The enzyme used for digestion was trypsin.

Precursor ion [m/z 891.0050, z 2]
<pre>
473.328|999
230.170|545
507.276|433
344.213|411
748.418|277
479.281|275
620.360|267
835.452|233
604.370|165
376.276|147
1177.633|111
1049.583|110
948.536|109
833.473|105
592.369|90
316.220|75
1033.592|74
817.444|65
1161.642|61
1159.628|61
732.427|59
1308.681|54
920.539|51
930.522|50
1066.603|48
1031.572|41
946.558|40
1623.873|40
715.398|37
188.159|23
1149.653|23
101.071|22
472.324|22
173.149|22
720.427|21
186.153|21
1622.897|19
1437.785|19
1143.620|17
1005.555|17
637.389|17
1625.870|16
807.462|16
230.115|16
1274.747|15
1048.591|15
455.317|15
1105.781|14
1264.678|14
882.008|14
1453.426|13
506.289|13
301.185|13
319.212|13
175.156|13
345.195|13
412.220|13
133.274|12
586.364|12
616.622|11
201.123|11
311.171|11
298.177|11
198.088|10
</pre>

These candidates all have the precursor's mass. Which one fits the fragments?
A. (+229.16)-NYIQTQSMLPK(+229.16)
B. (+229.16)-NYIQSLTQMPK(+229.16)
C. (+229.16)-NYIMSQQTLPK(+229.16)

B, namely (+229.16)-NYIQSLTQMPK(+229.16).

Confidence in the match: near certain, 99%
Fragment annotation: 101.071 = imm(Q), 201.123 = int(SL), 230.115 = int(TQ), 230.170 = cleaved tag, 316.220 = a1, 344.213 = b1, 376.276 = y1, 455.317 = y2-H2O, 473.328 = y2, 479.281 = a2, 507.276 = b2, 592.369 = a3, 604.370 = y3, 620.360 = b3, 715.398 = y4-NH3, 720.427 = a4, 732.427 = y4, 748.418 = b4, 817.444 = b5-H2O, 833.473 = y5, 835.452 = b5, 882.008 = parent-H2O++, 920.539 = a6, 930.522 = b6-H2O, 946.558 = y6, 948.536 = b6, 1031.572 = b7-H2O, 1033.592 = y7, 1049.583 = b7, 1149.653 = a8, 1159.628 = b8-H2O, 1161.642 = y8, 1177.633 = b8, 1308.681 = b9, 1437.785 = y10